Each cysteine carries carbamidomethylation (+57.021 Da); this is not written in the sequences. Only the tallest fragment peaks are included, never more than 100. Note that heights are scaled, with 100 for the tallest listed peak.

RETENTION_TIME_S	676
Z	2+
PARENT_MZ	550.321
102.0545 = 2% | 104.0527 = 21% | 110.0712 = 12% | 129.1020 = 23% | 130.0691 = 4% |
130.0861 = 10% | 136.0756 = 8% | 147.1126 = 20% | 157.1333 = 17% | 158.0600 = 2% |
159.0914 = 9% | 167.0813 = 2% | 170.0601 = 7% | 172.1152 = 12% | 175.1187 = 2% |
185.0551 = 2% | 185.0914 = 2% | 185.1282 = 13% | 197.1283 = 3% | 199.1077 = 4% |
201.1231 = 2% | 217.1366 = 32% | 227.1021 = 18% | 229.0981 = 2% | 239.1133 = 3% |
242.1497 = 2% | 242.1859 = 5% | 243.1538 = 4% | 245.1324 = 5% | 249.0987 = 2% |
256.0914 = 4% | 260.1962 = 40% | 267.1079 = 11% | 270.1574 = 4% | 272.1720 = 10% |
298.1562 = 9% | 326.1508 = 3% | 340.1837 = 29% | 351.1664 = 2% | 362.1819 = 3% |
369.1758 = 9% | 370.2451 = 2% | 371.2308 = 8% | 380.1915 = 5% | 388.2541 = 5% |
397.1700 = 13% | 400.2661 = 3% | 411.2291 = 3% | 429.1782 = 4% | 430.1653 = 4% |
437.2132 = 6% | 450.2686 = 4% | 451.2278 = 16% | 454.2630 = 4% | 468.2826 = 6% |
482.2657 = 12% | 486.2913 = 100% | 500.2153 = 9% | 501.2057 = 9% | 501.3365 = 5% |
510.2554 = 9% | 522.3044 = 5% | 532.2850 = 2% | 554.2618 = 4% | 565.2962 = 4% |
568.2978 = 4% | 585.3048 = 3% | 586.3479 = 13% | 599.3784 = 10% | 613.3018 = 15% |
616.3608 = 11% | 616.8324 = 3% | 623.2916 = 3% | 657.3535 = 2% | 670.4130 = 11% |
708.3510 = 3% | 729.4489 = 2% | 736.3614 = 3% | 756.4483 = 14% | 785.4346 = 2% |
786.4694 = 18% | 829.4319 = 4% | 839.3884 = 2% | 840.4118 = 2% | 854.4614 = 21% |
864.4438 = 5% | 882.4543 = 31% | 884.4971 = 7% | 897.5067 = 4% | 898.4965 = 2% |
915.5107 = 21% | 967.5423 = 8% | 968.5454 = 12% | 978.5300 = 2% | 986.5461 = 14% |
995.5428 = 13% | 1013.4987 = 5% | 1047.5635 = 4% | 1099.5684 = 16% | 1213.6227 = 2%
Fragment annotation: 260.20 = y2; 129.10 = y1-H2O; 915.51 = y8; 147.11 = y1; 786.47 = y7; 157.13 = a2; 986.55 = y9; 185.13 = b2; 968.55 = y9-H2O; 616.36 = y5; 130.09 = y1-NH3; 371.23 = y3-NH3; 242.19 = y2-H2O; 501.34 = y4; 388.25 = y3; 897.51 = y8-H2O; 370.25 = y3-H2O; 729.45 = y6; 102.05 = imm. E
Proposed peptide: LAEGLDIQLK
Estimated probability: 0.99
Close rivals: -
Elemental formula: C49H86N12O16
Calculated mass: 1098.6285 Da
Matched intensity: 26%
Bond coverage: 9 of 9
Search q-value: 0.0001
Residues the ladder does not order: none

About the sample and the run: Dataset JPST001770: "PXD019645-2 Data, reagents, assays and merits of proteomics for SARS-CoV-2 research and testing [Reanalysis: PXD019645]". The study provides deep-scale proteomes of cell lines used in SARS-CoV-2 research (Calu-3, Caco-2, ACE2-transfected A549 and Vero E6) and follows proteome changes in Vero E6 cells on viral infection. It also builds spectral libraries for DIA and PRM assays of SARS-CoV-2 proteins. Protease: trypsin. Instrument used: Orbitrap Fusion Lumos.